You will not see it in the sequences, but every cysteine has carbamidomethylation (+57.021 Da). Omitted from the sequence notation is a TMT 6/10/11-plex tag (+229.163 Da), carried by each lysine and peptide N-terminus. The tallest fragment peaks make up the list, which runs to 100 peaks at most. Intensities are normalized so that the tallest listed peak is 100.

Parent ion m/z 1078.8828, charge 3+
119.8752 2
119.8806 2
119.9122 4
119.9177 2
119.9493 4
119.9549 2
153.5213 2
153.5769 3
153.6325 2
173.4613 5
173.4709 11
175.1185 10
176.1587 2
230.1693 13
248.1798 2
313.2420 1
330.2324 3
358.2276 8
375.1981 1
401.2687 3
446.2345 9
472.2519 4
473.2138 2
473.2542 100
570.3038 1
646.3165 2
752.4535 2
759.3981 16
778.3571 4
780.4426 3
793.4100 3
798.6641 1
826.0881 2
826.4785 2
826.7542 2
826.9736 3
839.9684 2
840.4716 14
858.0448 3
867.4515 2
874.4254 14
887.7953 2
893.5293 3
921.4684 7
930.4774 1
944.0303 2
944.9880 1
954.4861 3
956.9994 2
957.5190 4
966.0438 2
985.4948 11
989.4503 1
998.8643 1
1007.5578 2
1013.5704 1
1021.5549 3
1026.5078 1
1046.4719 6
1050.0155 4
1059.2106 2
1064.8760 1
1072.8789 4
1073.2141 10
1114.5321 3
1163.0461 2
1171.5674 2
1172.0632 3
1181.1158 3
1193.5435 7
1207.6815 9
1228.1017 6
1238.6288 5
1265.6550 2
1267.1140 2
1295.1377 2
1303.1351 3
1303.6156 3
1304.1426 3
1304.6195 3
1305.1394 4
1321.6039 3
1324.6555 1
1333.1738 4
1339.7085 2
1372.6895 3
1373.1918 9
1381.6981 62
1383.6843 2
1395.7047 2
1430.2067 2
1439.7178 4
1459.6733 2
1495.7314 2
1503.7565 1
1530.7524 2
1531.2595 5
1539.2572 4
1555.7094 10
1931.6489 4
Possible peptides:
1) QDPPILNEEGKPHQFGDDIAEAAER | 0.99
Mass error: -2.9 ppm
Bonds covered: 20 of 24
From protein: asparagine--tRNA ligase (CTHT_0069950, G0SHG6)
Species: Chaetomium thermophilum
Measured neutral mass: 3233.627 Da
Residues whose order the peaks leave open: P4-I5, P12-H13, A20-E21, A23-E24
Peak identities: 473.2542 b(2), 1381.6981 y(23)++, 759.3981 y(7), 840.4716 b(11)++, 874.4254 y(8), 230.1693 tag ion, 985.4948 y(16)++, 1073.2141 precursor-NH3+++, 1555.7094 y(14), 175.1185 y(1), 446.2345 y(4), 1373.1918 y(23)-NH3++, 358.2276 b(1), 921.4684 y(23)+++, 1193.5435 y(11), 1228.1017 y(20)++, 1046.4719 y(10), 1238.6288 b(18)++, 1531.2595 b(24)++ iso1, 1072.8789 precursor-H2O+++, 1050.0155 y(17)++, 778.3571 y(14)++, 1333.1738 y(22)++, 957.5190 b(13)++, 330.2324 a(1), 780.4426 b(5), 1372.6895 y(23)-H2O++, 1181.1158 b(17)++, 1172.0632 y(19)++ iso1, 1321.6039 y(12), 1021.5549 b(14)++, 1114.5321 y(18)++, 893.5293 b(6), 1265.6550 b(9), 752.4535 a(5), 1171.5674 y(19)++, 1007.5578 b(7), 1530.7524 b(24)++, 646.3165 y(6), 1163.0461 y(19)-NH3++, 956.9994 y(15)++, 1430.2067 y(24)-H2O++, 1324.6555 y(22)-NH3++, 375.1981 y(3), 570.3038 b(3), 989.4503 y(9)

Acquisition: The specimen is from Thermochaetoides thermophila. Sample details: strain: CGMCC 3.17990; material: mycelium; medium: CCM medium; time: 3 days growth; temperature: 30, 50 and 55 °C mixed in one TMT set; fraction: 3. Proteolysis: trypsin. MS instrument: Q Exactive Plus | fragmentation: HCD.